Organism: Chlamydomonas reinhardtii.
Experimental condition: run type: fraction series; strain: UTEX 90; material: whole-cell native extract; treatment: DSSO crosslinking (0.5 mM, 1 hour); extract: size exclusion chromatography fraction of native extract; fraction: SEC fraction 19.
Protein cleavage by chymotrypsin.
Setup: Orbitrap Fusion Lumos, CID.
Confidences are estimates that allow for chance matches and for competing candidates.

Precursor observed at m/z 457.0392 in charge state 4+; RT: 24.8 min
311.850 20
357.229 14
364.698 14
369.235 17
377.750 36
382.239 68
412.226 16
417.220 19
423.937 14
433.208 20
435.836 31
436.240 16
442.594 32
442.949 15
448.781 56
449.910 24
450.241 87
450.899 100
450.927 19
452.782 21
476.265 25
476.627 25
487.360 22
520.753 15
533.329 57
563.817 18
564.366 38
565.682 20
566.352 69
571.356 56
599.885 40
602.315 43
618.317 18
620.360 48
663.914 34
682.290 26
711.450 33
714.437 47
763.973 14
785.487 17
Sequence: KVAVTGAAGRTGGLVVKKL - firm, 99%
Modifications: none
Monoisotopic mass: 1824.1309 Da
Intensity explained: 35%
Bond coverage: 11 of 18
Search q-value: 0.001
Taxon: Chlamydomonas reinhardtii
Observed mass: 1824.128 Da
What each peak is:
311.850 20 unassigned
357.229 14 unassigned
364.698 14 unassigned
369.235 17 unassigned
377.750 36 unassigned
382.239 68 unassigned
412.226 16 unassigned
417.220 19 unassigned
423.937 14 y13+++
433.208 20 unassigned
435.836 31 unassigned
436.240 16 unassigned
442.594 32 unassigned
442.949 15 y14+++
448.781 56 unassigned
449.910 24 unassigned
450.241 87 unassigned
450.899 100 unassigned
450.927 19 unassigned
452.782 21 parent-NH3++++
476.265 25 unassigned
476.627 25 y15+++
487.360 22 y4
520.753 15 unassigned
533.329 57 y17+++
563.817 18 b13++
564.366 38 y11++
565.682 20 unassigned
566.352 69 y18+++
571.356 56 unassigned
599.885 40 y12++
602.315 43 unassigned
618.317 18 unassigned
620.360 48 b14++
663.914 34 y14++
682.290 26 unassigned
711.450 33 unassigned
714.437 47 y15++
763.973 14 y16++
785.487 17 unassigned